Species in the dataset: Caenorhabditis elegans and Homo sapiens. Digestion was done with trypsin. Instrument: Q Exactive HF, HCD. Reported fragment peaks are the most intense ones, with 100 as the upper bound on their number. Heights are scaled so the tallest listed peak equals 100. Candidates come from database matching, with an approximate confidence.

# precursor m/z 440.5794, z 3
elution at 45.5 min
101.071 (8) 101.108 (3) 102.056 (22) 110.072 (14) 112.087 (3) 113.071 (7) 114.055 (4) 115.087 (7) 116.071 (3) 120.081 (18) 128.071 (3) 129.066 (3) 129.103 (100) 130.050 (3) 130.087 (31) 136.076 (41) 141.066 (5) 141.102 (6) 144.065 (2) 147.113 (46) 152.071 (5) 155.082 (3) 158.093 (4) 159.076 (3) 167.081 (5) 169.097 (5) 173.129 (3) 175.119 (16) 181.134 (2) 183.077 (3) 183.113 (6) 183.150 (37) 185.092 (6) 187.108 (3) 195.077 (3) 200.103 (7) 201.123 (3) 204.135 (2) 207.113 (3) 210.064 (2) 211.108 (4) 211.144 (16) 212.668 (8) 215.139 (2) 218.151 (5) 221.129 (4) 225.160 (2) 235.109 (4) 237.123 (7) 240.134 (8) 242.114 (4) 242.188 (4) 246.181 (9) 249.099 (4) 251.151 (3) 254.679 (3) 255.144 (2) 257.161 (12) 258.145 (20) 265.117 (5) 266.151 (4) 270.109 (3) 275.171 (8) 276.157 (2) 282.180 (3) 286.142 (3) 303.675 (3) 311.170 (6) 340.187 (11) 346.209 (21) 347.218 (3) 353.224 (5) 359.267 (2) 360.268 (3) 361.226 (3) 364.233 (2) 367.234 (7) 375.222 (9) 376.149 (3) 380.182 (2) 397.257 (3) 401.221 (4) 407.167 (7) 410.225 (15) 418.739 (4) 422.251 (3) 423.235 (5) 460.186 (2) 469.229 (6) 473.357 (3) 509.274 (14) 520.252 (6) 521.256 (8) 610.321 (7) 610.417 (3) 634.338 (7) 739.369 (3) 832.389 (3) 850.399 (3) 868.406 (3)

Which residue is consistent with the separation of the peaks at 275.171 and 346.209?
Measured gap 71.038 versus residue mass 71.037: a match to alanine (A).

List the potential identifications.
LKPIEETYAQK, secure

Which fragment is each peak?
101.071 = imm(Q) | 101.108 = imm(K) | 102.056 = imm(E) | 129.103 = y1-H2O | 130.087 = y1-NH3 | 136.076 = imm(Y) | 147.113 = y1 | 218.151 = b4-NH3^2 | 225.160 = b2-NH3 | 242.188 = b2 | 255.144 = y4^2 | 257.161 = y2-H2O | 258.145 = y2-NH3 | 275.171 = y2 | 282.180 = b5-H2O^2 | 340.187 = internal PIE | 346.209 = y3 | 469.229 = internal PIEE | 509.274 = y4 | 610.321 = y5 | 739.369 = y6 | 850.399 = y7-H2O | 868.406 = y7

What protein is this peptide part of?
Uncharacterized helicase C28H8.3 (C28H8.3, Q09475, Caenorhabditis elegans), residues 514 to 524.

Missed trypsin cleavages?
None.